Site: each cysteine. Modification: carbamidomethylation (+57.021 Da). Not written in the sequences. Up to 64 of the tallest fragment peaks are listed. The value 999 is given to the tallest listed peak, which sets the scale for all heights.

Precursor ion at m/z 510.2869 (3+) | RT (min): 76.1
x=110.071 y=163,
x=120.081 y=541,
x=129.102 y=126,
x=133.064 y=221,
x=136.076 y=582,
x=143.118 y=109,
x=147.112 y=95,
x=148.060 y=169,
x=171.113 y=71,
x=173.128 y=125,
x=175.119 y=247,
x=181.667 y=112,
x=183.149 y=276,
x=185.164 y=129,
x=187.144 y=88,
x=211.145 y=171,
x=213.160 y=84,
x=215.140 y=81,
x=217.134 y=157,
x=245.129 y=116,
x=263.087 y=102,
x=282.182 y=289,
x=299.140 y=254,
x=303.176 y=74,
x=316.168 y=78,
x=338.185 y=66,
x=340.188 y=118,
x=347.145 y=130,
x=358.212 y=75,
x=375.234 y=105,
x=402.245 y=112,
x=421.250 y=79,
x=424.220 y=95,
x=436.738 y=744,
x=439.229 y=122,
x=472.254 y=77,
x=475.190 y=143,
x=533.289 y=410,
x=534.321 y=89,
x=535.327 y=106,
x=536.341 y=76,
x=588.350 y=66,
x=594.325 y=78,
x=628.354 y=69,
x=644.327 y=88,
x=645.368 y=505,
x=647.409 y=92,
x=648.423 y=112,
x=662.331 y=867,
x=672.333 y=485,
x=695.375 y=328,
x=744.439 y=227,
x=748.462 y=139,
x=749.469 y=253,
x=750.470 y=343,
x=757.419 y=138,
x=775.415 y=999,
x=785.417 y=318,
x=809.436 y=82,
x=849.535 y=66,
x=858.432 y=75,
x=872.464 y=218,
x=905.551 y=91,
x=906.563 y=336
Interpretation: SRLDAELVGNVSIR
P(correct): 0.99
Modified residues: none; Calculated monoisotopic mass: 1527.8369 Da; Precursor mass error: +1.3 ppm; Explained intensity: 17%; Bond coverage: 7 of 13; Protein match: Large ribosomal subunit assembly factor BipA (typA, O06563); Taxon: Mycobacterium tuberculosis; Residues whose order the peaks leave open: S1-D4, A5-E6, N10-V11, S12-I13
Labelled peaks: 175.119 (y1), 358.212 (y3-NH3), 375.234 (y3), 472.254 (b4), 588.350 (y5), 645.368 (y6), 672.333 (b6), 744.439 (y7), 757.419 (a7), 785.417 (b7)
Looks chimeric with: FPLEMVQR, charge 2, m/z 510.27; its peaks: 245.129 (b2), 303.176 (y2), 402.245 (y3), 533.289 (y4), 662.331 (y5), 775.415 (y6), 872.464 (y7)

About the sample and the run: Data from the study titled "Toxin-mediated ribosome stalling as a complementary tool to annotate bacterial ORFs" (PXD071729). organism=Mycobacterium tuberculosis H37Rv. The sample was digested using trypsin. Instrument used: Orbitrap Eclipse.